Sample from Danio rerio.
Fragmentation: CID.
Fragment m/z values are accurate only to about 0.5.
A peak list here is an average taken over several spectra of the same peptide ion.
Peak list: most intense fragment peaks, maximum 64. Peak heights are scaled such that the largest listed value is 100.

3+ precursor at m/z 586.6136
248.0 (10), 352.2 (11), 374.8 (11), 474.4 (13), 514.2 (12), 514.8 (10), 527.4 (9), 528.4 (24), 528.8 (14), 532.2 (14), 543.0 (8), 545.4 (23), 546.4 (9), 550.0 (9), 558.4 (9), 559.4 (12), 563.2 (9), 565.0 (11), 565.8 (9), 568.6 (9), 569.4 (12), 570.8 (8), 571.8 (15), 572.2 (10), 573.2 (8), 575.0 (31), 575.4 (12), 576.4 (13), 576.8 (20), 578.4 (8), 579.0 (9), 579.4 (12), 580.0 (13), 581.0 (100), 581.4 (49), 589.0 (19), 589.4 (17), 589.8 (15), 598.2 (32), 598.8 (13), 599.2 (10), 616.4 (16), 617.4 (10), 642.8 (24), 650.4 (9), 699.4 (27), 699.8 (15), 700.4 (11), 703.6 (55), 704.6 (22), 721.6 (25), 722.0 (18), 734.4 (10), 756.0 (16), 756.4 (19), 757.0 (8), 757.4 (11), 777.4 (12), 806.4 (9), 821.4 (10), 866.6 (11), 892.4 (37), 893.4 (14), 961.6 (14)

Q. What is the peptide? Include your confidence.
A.
#1 TNDVEDM[Oxidation]AYSAALLTK, almost certain

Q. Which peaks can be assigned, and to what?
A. 474.4: y4; 527.4: y5-18; 528.4: b9^2+ or y5-17; 543.0: y10^2+; 545.4: y5; 546.4: y5 isotope; 559.4: b5; 571.8: b10^2+; 581.0: precursor-18^3+; 598.2: b11-18^2+; 616.4: y6; 642.8: b12^2+; 699.4: b13^2+; 703.6: y7; 704.6: y7 isotope; 756.0: b14^2+; 806.4: b15^2+; 821.4: b7; 866.6: y8; 892.4: b8; 893.4: b8 isotope

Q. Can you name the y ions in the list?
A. y4, y5, y6, y7, y8 and y10.